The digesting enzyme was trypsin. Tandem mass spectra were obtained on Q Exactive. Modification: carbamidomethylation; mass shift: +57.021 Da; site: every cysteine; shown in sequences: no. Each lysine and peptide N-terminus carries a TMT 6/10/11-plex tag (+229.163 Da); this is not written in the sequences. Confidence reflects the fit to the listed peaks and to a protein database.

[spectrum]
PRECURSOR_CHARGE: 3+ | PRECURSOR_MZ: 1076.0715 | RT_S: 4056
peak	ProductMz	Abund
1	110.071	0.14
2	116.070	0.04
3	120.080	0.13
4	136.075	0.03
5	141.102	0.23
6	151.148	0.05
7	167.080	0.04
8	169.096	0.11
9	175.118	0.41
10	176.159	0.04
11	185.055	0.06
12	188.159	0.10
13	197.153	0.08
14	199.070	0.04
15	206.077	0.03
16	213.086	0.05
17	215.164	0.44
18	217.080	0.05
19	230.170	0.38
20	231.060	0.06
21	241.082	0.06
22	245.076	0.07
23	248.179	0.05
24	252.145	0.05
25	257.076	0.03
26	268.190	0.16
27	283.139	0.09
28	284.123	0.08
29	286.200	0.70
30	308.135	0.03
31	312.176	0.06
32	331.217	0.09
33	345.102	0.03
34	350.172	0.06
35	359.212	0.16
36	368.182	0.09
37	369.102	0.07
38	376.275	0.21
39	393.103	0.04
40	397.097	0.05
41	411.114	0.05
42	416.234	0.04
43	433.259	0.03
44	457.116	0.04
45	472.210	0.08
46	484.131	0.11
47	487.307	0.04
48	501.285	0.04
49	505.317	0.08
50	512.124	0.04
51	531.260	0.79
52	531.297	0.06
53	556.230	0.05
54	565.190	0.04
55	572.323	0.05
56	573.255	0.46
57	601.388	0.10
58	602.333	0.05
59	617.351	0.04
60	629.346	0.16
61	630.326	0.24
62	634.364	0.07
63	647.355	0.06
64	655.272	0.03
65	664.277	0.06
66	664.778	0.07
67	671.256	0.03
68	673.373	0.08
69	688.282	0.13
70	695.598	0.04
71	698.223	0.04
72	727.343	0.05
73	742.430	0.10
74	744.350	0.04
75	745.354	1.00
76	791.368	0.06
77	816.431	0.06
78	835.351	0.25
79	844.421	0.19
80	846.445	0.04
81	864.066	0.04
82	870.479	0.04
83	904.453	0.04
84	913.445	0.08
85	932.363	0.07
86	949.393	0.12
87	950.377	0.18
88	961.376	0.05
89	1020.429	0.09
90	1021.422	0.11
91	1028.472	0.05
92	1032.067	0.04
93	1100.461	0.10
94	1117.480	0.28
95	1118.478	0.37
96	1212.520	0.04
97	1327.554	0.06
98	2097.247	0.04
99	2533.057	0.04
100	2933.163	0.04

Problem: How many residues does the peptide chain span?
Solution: Residue count: 25.

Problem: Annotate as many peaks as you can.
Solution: y(1) (175.118); y(2) (312.176); y(3) (472.210); y(4) (573.255); y(5) (688.282); y(6) (835.351); y(7) (949.393); y(8) (1020.429); y(9) (1117.480); b(1) (359.212); b(2) (416.234); b(3) (531.260); b(4) (630.326); b(5) (745.354); b(6) (844.421); y(4)-NH3 (556.230); y(5)-NH3 (671.256); y(7)-NH3 (932.363); y(9)-NH3 (1100.461); b(5)-H2O (727.343); b(7)-H3PO4 (913.445); b(8)-H3PO4 (1028.472); a(1) (331.217); a(4) (602.333); a(6) (816.431); int. PA-CO (141.102); int. PA (169.096); int. DT-H2O (199.070); int. DT (217.080); int. DD (231.060); int. DE (245.076); int. PAN (283.139); int. DDN (345.102); imm(H) (110.071); imm(F) (120.080); tag ion (230.170); y(9) isotope (1118.478)

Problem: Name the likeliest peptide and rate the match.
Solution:
  EGDVDVS[Phospho]DS[Phospho]DDEDDNLPANFDTCHR [confident]

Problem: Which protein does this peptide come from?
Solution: RNA polymerase I-specific transcription initiation factor RRN3 (RRN3, Q9NYV6), residues 164 to 188.

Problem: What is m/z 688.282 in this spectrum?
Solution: The signal at m/z 688.282 is annotated y(5): the last 5 residues (DTCHR), charge 1+.

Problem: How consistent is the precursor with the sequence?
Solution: The theoretical value, m/z 1076.0725, yields a relative error of -1.0 ppm.